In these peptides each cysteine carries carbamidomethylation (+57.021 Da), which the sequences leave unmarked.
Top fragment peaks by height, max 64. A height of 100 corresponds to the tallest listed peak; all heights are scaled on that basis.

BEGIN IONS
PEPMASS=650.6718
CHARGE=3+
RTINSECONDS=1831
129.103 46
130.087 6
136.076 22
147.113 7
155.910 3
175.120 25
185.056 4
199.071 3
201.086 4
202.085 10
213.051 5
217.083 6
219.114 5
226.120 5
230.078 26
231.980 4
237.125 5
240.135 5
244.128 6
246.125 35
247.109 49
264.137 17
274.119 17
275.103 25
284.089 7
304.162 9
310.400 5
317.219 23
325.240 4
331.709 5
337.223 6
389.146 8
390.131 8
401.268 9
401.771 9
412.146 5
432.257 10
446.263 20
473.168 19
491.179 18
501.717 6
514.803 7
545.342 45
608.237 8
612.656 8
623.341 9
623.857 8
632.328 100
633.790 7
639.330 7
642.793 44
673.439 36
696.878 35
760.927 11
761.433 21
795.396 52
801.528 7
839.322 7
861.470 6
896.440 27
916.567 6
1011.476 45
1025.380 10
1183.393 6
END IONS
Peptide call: NDAEKFAEEDKKLKER
Probability: 0.99
Modified residues: none | Calculated monoisotopic mass: 1948.9854 Da | Error: +4.2 ppm | Matched intensity: 27% | Backbone bonds with an ion: 12 of 15 | Source protein: Endoplasmic reticulum chaperone BiP (HSPA5, P11021) | Position in protein: 543-558 | Species: Homo sapiens | Precursor neutral mass: 1948.994 Da | Order not shown by the fragments: A3-E4, A7-E9
Peak labels: y1 (175.120) | a2 (202.085) | b2-NH3 (213.051) | b2 (230.078) | b3-NH3 (284.089) | y2 (304.162) | y5^2 (337.223) | y6^2 (401.268) | y6^2 M+1 (401.771) | b4-H2O (412.146) | y3 (432.257) | y4 (545.342) | y15^3 (612.656) | y10^2 (623.341) | y5 (673.439) | y11^2 (696.878) | y12^2 (760.927) | y6 (801.528) | y7 (916.567)

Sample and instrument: The origin of the sample is Homo sapiens. For these spectra the fragmentation method was HCD.